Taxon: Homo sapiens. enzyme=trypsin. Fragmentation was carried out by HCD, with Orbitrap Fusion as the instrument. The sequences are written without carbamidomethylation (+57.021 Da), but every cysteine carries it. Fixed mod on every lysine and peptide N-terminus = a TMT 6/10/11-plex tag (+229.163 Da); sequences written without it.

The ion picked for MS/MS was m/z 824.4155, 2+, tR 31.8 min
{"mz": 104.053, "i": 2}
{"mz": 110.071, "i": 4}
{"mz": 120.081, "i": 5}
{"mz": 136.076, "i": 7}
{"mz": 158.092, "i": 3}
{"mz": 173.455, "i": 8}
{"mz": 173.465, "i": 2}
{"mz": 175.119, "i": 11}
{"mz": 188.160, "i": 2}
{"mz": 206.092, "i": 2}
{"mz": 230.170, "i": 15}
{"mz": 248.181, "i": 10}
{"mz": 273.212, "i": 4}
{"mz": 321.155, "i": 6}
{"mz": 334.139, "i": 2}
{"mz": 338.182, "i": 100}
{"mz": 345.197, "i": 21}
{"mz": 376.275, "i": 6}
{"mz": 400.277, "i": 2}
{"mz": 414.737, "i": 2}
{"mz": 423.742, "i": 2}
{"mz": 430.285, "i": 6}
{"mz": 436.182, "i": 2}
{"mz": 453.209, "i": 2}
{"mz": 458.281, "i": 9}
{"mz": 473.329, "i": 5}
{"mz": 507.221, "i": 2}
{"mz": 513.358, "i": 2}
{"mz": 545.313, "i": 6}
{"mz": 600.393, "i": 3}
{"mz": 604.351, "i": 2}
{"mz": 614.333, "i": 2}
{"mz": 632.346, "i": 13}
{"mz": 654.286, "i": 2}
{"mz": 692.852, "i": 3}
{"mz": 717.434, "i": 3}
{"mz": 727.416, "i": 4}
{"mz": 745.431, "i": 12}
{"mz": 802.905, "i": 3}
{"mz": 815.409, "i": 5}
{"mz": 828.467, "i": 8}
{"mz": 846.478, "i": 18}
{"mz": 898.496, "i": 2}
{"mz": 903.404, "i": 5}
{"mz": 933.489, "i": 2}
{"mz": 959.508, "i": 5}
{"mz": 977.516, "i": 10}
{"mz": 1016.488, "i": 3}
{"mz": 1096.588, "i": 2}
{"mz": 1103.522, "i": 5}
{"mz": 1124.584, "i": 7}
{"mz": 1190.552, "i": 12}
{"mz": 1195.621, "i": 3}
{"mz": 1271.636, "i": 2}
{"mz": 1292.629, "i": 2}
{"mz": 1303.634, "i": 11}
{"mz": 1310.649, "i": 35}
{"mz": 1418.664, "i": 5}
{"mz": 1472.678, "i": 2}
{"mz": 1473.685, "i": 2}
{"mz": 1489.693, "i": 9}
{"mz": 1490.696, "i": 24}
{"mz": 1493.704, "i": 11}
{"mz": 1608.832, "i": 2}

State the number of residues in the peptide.
12 residues in total.

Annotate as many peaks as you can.
175.119 (y1), 338.182 (y2), 453.209 (y3), 903.404 (y7), 1016.488 (y8), 1103.522 (y9), 1190.552 (y10), 1303.634 (y11), 345.197 (b1), 458.281 (b2), 545.313 (b3), 632.346 (b4), 745.431 (b5), 846.478 (b6), 977.516 (b7), 1124.584 (b8), 1195.621 (b9), 1310.649 (b10), 158.092 (y1-17), 321.155 (y2-17), 436.182 (y3-17), 507.221 (y4-17), 654.286 (y5-17), 614.333 (b4-18), 727.416 (b5-18), 828.467 (b6-18), 959.508 (b7-18), 1292.629 (b10-18), 430.285 (a2), 604.351 (a4), 717.434 (a5), 1096.588 (a8), 815.409 (prec-18(2+)), 334.139 (internal FAD), 104.053 (immonium M), 120.081 (immonium F), 136.076 (immonium Y), 230.170 (tag ion)

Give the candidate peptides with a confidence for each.
DISSITMFADYR
Match confidence: 0.99

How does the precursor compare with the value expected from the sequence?
The m/z should be 824.4161 in theory, so the error is -0.8 ppm.

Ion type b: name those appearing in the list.
b1, b2, b3, b4, b5, b6, b7, b8, b9 and b10.

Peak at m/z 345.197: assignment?
The peak at m/z 345.197 belongs to b1, i.e. the first residue (D), charge 1+.

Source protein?
Queuosine 5'-phosphate N-glycosylase/hydrolase (QNG1, Q5T6V5), residues 230 to 241.